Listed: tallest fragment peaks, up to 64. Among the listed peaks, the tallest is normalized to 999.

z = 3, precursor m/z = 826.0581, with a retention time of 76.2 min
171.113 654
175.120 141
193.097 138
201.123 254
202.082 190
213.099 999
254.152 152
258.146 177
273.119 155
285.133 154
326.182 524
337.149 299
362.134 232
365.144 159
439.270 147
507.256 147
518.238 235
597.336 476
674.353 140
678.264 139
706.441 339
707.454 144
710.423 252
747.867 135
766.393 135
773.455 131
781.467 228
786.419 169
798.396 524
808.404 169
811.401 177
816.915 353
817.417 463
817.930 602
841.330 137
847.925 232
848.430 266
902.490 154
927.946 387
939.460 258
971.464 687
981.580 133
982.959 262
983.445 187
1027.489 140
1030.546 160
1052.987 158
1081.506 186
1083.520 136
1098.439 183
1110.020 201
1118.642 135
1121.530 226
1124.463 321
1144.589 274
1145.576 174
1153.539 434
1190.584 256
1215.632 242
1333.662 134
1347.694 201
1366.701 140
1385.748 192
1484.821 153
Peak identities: 213.10 -> y2; 326.18 -> y3; 439.27 -> y4; 597.34 -> y6; 710.42 -> y7; 781.47 -> y8; 981.58 -> y10; 1118.64 -> y11; 1347.69 -> y14; 674.35 -> y14^2+; 747.87 -> y15^2+; 798.40 -> y16^2+; 847.93 -> y17^2+; 927.95 -> y18^2+; 971.46 -> y19^2+; 1052.99 -> y20^2+; 1081.51 -> y21^2+; 1110.02 -> y22^2+; 1153.54 -> y23^2+; 171.11 -> b2; 258.15 -> b3; 1215.63 -> y12-H2O; 766.39 -> y16-CH4SO^2+; 939.46 -> y19-CH4SO^2+; 1121.53 -> y23-CH4SO^2+; 201.12 -> internal VT; 202.08 -> internal SGG; 365.14 -> internal SGGY; 848.43 -> y17^2+ M+1
Proposed peptides: {"AVSGGYSC[Carbamidomethyl]VTM[Oxidation]GGDHSLAIGTIIGH": "confident"}
Modifications: carbamidomethylation on C8 and oxidation on M11
Chemical formula: C104H166N30O36S2
Calculated mass: 2475.1522 Da
Cleavages seen: 18 of 24
Species: Mus musculus
Neutral mass: 2475.152 Da
Termini: one end was not made by the enzyme
Order taken from the database: A1-V2, G12-D14, S16-L17, G20-T21, G24-H25

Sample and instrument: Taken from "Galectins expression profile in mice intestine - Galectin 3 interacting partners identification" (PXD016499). The biological source of the sample is Mus musculus. The study asks whether glycolipid- and galectin-driven (GL-Lect) endocytosis operates in mouse intestinal enterocytes. Galectins in jejunum enterocyte lysates were enriched with lactose beads and identified by MS. His-tagged galectin-3 bound to jejunum (versus PBS alone) was pulled down with Ni-NTA to identify its binding partners. Sample conditions: strain: C57BL/6; material: jejunum enterocytes. The proteins underwent trypsin digestion. Fragmentation | HCD.